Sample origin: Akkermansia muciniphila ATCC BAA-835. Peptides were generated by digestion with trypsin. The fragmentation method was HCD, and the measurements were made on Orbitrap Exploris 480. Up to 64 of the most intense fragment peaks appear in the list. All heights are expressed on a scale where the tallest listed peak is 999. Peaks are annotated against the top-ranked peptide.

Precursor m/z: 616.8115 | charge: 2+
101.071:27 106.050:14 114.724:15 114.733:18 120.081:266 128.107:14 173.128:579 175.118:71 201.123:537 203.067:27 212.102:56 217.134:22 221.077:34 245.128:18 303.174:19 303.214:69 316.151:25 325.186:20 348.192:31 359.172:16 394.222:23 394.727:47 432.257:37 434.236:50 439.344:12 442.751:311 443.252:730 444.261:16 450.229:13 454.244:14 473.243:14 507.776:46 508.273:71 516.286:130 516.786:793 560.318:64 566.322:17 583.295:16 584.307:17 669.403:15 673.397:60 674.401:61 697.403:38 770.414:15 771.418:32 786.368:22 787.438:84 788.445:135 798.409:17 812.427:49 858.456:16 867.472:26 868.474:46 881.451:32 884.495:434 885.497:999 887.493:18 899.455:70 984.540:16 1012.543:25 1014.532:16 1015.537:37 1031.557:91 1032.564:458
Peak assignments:
106.050	y1
221.077	y2
584.307	b5
697.403	b6
812.427	b7
899.455	b8
450.229	b8^2
1012.543	b9
203.067	y2-H2O
316.151	y3-H2O
881.451	b8-H2O
669.403	a6
984.540	a9
Top candidate: INREAIDSLDS, 90%
PTMs: none | Molecular formula: C50H85N15O21 | Explained intensity: 5% | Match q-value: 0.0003 | Species: Akkermansia muciniphila | Precursor neutral mass: 1231.608 Da
Probably mixed in: TVFPNLQEKR, charge 2, m/z 616.34; its peaks: y1 175.118, b2 201.123, y2 303.214, b3 348.192, y3 432.257, y4 560.318, y5 673.397, y6 787.438, y7 884.495, y8 1031.557